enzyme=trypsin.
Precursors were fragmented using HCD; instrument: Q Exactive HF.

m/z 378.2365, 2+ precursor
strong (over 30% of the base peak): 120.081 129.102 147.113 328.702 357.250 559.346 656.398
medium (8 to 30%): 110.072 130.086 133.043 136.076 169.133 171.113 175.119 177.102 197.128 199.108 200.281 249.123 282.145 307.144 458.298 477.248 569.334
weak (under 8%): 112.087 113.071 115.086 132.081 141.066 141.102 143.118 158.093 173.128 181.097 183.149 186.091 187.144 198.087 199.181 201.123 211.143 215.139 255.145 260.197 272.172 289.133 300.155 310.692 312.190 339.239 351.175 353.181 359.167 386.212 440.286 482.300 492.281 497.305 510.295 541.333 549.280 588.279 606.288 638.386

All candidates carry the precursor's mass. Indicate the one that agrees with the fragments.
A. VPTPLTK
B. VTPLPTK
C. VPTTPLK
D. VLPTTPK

VPTTPLK, labeled C. Ion matches (b and y): 6 for A, 5 for B, 8 for C and 3 for D.

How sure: 99%
Peak annotations: 129.102 y1-H2O | 130.086 y1-NH3 | 147.113 y1 | 169.133 a2 | 171.113 internal PT-CO | 181.097 internal PT-H2O | 183.149 internal PL-CO | 197.128 b2 | 199.108 internal PT | 211.143 internal PL | 260.197 y2 | 282.145 internal PTT-H2O | 300.155 internal PTT | 312.190 internal TPL | 328.702 y6 2+ | 339.239 y3-H2O | 357.250 y3 | 440.286 y4-H2O | 458.298 y4 | 510.295 internal PTTPL | 541.333 y5-H2O | 559.346 y5 | 638.386 y6-H2O | 656.398 y6